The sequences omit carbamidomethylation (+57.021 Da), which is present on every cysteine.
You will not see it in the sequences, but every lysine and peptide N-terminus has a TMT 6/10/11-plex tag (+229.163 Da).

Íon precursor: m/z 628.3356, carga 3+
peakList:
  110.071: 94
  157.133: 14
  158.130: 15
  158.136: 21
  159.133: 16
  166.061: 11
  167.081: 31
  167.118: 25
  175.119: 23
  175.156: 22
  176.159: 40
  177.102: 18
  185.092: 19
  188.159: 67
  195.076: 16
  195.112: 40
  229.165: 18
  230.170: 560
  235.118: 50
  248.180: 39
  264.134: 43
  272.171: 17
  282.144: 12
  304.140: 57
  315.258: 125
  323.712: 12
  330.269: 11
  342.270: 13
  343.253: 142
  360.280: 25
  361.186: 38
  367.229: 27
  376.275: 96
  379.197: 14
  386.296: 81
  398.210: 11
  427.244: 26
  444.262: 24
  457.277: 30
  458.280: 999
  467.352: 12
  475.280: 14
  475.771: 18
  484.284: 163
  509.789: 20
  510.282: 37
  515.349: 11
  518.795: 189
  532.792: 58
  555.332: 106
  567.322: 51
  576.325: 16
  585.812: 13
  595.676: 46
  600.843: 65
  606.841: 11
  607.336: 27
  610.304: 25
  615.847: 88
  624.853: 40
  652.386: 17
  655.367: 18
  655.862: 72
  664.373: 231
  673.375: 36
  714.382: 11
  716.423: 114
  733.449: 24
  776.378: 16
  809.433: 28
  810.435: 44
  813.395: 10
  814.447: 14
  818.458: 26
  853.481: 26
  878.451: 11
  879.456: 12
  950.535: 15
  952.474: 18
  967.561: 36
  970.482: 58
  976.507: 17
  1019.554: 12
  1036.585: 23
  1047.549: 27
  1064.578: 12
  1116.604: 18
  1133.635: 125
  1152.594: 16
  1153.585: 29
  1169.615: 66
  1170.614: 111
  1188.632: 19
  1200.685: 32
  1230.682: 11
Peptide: LDPPPS(ph)PHSNRK, probability 0.99
Monoisotopic mass: 1881.9868 Da
Precursor error: -1.0 ppm
Share of listed intensity explained: 67%
Backbone bonds with an ion: 8 of 11
From protein: Arf-GAP with GTPase, ANK repeat and PH domain-containing protein 3 (AGAP3, Q96P47)
Position in protein: 533-544
Taxon: Homo sapiens
Residues whose order the peaks leave open: P5-S6, P7-H8, N10-R11
Interpreted peaks: 376.275 (y1+), 323.712 (y3++), 733.449 (y4+), 367.229 (y4++), 967.561 (y6+), 484.284 (y6++), 343.253 (b1+), 458.280 (b2+), 555.332 (b3+), 652.386 (b4+), 515.349 (y2-NH3+), 716.423 (y4-NH3+), 853.481 (y5-NH3+), 427.244 (y5-NH3++), 950.535 (y6-NH3+), 475.280 (y6-H2O++), 475.771 (y6-NH3++), 1036.585 (y7-H3PO4+), 518.795 (y7-H3PO4++), 1133.635 (y8-H3PO4+), 567.322 (y8-H3PO4++), 1230.682 (y9-H3PO4+), 615.847 (y9-H3PO4++), 664.373 (y10-H3PO4++), 818.458 (b6-H3PO4+), 315.258 (a1+), 595.676 (p-H3PO4+++), 167.118 (int. PP-CO), 195.112 (int. PP), 235.118 (int. PH), 110.071 (imm H), 230.170 (intact tag)

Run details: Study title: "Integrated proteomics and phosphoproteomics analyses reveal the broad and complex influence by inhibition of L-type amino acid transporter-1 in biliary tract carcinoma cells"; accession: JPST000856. Derived from Homo sapiens. The peptides result from digestion with trypsin. Acquisition instrument: Q Exactive.